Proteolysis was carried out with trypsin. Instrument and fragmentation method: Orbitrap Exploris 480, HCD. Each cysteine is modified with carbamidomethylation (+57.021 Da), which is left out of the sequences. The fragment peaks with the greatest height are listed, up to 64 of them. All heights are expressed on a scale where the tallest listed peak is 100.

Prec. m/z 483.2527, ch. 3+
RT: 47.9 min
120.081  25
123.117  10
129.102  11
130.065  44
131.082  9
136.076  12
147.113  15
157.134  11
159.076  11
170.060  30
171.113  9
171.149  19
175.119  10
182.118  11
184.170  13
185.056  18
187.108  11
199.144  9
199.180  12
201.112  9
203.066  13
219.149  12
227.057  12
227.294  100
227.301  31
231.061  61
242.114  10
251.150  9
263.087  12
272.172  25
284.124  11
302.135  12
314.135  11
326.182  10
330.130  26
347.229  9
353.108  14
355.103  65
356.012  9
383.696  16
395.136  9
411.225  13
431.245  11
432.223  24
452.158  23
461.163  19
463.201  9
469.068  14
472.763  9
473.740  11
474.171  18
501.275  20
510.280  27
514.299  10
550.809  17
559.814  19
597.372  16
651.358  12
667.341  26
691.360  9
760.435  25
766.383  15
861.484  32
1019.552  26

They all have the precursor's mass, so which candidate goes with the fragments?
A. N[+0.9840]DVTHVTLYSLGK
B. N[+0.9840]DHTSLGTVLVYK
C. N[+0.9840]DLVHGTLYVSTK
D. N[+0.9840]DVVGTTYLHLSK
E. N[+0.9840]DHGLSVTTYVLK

D: N[+0.9840]DVVGTTYLHLSK.

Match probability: 98%
Peaks accounted for:
- b2, 231.061
- y7, 861.484
- y9++, 510.280
- b3, 330.130
- y9, 1019.552
- y6, 760.435
- y9-H2O++, 501.275
- y10++, 559.814
- y10-H2O++, 550.809
- y5, 597.372
- y1, 147.113
- a2, 203.066
- a3, 302.135
- immonium Y, 136.076
- y1-H2O, 129.102
- y7++, 431.245
- y3, 347.229
- y8-H2O++, 472.763